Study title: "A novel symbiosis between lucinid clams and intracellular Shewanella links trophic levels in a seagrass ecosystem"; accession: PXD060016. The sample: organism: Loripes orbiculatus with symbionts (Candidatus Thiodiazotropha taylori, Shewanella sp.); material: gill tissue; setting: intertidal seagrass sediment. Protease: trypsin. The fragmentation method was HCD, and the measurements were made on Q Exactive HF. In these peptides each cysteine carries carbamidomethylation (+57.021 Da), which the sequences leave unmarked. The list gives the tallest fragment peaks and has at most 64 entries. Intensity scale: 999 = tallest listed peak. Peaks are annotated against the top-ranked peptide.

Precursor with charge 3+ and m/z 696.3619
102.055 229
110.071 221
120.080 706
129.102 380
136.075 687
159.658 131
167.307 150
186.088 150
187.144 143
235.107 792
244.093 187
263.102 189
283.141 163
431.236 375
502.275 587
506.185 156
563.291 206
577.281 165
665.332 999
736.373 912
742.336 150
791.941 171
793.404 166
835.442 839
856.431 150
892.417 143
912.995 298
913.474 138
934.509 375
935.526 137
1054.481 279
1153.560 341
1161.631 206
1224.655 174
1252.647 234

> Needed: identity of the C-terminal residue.
Arginine, i.e. R.

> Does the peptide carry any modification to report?
None to report.

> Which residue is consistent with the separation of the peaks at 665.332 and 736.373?
The distance between the peaks is 71.041, which fits the residue mass of alanine (A), 71.037.

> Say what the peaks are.
imm(E) (102.06); imm(H) (110.07); imm(F) (120.08); imm(Y) (136.08); AN internal (186.09); a2 (235.11); NE internal (244.09); b2 (263.10); y4 (431.24); y5 (502.28); b4 (506.19); b10^2 (577.28); y6 (665.33); y7 (736.37); b14^2 (793.40); y8 (835.44); y17^2 (913.00); y9 (934.51); b9 (1054.48); b10 (1153.56); y11 (1161.63); b11 (1252.65)

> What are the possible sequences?
DFNEALVHQVVVAYAANAR (very high, 99%)